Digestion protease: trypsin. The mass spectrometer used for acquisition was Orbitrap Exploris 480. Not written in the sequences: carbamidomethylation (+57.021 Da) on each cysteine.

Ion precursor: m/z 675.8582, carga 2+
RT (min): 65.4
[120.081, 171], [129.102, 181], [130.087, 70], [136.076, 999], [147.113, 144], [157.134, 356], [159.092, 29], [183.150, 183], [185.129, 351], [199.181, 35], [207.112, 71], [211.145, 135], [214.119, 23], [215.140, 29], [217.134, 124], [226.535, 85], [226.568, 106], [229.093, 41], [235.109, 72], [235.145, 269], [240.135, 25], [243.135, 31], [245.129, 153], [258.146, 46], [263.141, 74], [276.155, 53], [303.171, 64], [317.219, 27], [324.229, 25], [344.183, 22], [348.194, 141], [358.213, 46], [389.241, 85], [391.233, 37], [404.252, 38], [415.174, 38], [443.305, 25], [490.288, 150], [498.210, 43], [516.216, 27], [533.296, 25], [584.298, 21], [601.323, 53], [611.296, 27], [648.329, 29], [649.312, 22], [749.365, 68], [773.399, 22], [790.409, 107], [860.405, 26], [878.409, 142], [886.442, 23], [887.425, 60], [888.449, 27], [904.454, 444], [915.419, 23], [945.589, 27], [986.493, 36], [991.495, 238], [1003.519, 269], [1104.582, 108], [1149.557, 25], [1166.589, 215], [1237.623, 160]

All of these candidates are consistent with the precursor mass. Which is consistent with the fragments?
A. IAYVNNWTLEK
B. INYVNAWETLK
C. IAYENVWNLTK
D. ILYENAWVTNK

Option: A; peptide: IAYVNNWTLEK. A count of matched b and y ions gives 11 for A, 3 for B, 6 for C and 2 for D.

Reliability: 99%
Ion assignments: 136.076 Imm-Y, 904.454 y7, 157.134 a2, 185.129 b2, 235.145 internal YV-CO, 1003.519 y8, 1166.589 y9, 129.102 y1-H2O, 1237.623 y10, 490.288 y4, 147.113 y1, 348.194 b3, 790.409 y6, 389.241 y3, 263.141 internal YV, 235.109 internal AY, 207.112 internal AY-CO, 130.087 y1-NH3, 887.425 y7-NH3, 276.155 y2, 258.146 y2-H2O, 229.093 internal NN, 415.174 internal NNW, 986.493 y8-NH3, 243.135 internal LE, 215.140 internal TL, 159.092 Imm-W, 1149.557 y9-NH3, 886.442 y7-H2O, 214.119 internal VN, 344.183 internal TLE
Looks chimeric with: FPIIETDESGIK [z=2] - 245.129 b2, 317.219 y3, 358.213 b3, 404.252 y4, 533.296 y5, 749.365 y7, 878.409 y8, 991.495 y9, 1104.582 y10